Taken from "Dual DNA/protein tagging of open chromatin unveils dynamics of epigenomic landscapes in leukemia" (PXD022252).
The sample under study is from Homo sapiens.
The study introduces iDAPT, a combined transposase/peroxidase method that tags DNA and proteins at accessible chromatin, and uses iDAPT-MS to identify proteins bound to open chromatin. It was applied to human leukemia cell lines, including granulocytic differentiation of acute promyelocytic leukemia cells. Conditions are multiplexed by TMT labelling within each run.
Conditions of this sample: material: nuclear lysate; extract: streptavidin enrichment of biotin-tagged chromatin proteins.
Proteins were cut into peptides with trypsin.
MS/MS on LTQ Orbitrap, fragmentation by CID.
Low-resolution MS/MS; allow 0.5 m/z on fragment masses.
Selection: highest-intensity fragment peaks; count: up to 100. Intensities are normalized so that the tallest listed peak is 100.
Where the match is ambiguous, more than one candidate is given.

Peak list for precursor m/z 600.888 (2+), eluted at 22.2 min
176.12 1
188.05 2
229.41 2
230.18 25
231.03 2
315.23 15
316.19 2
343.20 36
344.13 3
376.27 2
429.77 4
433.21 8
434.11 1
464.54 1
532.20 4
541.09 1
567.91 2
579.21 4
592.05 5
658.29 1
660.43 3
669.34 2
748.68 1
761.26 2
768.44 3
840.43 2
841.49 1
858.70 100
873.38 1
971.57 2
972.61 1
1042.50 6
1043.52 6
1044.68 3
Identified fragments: 376.27 (y1 +K(tmt)) | 433.21 (y2 +G) | 532.20 (y3 +V) | 660.43 (y4 +Q) | 858.70 (y6 +PT) | 429.77 (y6^2+) | 343.20 (b1 +(tmt)-I) | 669.34 (b4 +PTQ) | 768.44 (b5 +V) | 840.43 (y6-H2O) | 315.23 (a1) | 592.05 (precursor-H2O^2+) | 434.11 (y2 13C)
Suggested sequence: (tmt)-IPTQVGK(tmt) [0.99]
Chemical formula: C49[13C]8H99N11[15N]2O14
Source protein: Rab11 family-interacting protein 1 (RAB11FIP1, Q6WKZ4)
Position in protein: 1272-1278
Taxon: Homo sapiens
Residues the ladder does not order: P2-T3